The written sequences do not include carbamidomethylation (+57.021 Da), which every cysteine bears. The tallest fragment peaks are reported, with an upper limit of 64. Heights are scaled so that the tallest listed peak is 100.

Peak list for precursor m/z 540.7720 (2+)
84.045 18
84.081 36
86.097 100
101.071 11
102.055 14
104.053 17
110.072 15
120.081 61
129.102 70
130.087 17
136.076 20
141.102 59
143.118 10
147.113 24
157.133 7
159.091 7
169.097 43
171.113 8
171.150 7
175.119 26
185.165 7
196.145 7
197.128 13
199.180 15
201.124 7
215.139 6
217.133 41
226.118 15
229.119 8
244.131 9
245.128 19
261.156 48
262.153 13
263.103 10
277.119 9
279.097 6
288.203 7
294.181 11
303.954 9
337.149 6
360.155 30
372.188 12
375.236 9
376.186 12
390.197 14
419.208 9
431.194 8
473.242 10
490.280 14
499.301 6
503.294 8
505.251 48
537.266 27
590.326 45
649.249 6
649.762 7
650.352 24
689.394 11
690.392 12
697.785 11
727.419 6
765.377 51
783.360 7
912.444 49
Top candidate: APFDLFENK
Probability: 99%
Modified residues: none; Molecular formula: C51H73N11O15; Calculated mass: 1079.5288 Da; Share of listed intensity explained: 69%; Backbone bonds with an ion: 8 of 8; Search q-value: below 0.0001; From protein: Heat shock protein HSP 90-beta (Hsp90ab1, P11499); Species: Mus musculus; Observed mass: 1079.529 Da; Order not fixed by the main ion series: none
Fragment ions:
147.113,y1
261.156,y2
390.197,y3
537.266,y4
650.352,y5
765.377,y6
912.444,y7
505.251,y8^2
169.097,b2
431.194,b4
129.102,y1-18
130.087,y1-17
244.131,y2-17
372.188,y3-18
141.102,a2
201.124,int DL-28
217.133,int PF-28
229.119,int DL
245.128,int PF
263.103,int FD
277.119,int FE
360.155,int PFD
376.186,int FDL
473.242,int PFDL
84.045,imm. E-18
84.081,imm. K-17
86.097,imm. L/I
102.055,imm. E
120.081,imm. F

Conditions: The sample originates from Mus musculus. The peptides result from digestion with trypsin. For these measurements the instrument was Q Exactive HF and fragmentation was done by HCD.